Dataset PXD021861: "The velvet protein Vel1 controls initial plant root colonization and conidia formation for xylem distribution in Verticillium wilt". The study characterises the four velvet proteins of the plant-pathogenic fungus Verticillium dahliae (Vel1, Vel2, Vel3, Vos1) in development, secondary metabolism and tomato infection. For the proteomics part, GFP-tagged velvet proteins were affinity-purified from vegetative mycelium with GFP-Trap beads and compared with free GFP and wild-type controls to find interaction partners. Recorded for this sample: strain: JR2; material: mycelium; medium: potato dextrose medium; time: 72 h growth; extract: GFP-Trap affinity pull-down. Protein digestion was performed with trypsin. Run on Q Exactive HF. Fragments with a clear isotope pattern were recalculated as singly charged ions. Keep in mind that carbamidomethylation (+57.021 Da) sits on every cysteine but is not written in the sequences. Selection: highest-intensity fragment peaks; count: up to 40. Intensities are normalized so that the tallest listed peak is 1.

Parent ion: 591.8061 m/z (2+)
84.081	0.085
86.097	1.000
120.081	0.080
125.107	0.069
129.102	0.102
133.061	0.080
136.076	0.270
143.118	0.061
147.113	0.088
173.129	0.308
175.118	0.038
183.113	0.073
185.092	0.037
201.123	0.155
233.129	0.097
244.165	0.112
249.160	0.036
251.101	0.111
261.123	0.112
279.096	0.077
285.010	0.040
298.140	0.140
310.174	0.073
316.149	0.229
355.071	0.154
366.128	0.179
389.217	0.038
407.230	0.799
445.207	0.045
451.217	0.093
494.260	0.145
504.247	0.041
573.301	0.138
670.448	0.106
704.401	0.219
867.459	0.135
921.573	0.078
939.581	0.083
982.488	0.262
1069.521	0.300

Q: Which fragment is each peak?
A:
84.081 immonium K-NH3
86.097 immonium L/I
129.102 y1-H2O
136.076 immonium Y
147.113 y1
173.129 a2
183.113 b2-H2O
185.092 int(PS)
201.123 b2
233.129 int(PY-CO)
251.101 int(DY-CO)
261.123 int(PY)
279.096 int(DY)
298.140 b3-H2O
310.174 y2
316.149 b3
366.128 int(SDY)
389.217 y3-H2O
407.230 y3
445.207 int(PSPY)
494.260 y4
573.301 y5-H2O
704.401 y6
867.459 y7
982.488 y8
1069.521 y9

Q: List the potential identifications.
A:
- LSDYLPSPYK	99%